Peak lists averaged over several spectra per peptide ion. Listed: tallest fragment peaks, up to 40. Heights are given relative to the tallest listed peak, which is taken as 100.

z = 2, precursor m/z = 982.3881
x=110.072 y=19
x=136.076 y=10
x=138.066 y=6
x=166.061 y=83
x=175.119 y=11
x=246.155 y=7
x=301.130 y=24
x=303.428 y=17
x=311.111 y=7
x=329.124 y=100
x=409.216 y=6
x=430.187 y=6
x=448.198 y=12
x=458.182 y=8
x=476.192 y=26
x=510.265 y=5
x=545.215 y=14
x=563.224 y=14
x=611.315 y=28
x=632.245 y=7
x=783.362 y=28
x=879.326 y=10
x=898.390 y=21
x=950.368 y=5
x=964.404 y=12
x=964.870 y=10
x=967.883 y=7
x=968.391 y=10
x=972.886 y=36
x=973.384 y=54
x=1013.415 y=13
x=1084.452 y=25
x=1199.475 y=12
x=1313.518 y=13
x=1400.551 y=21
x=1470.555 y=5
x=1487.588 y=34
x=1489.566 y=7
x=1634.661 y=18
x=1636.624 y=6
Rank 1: HY[Nitrosyl]FSSNDADDGDTTYAR (99%)
PTMs: nitrosylation on Y2; Matched intensity: 44%; From protein: Putative outer membrane porin protein NmpC (nmpC, P21420); Taxon: Escherichia coli; Residues the ladder does not order: H1-Y2, G11-D12
Peak annotations:
110.072 imm H
136.076 imm Y
175.119 y1
246.155 y2
409.216 y3
510.265 y4
611.315 y5
783.362 y7
898.390 y8
973.384 precursor-H2O++
1013.415 y9
1084.452 y10
1199.475 y11
1313.518 y12
1400.551 y13
1470.555 y14-NH3
1487.588 y14
1634.661 y15

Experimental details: Sample origin: Escherichia coli. Fragmentation mode: HCD.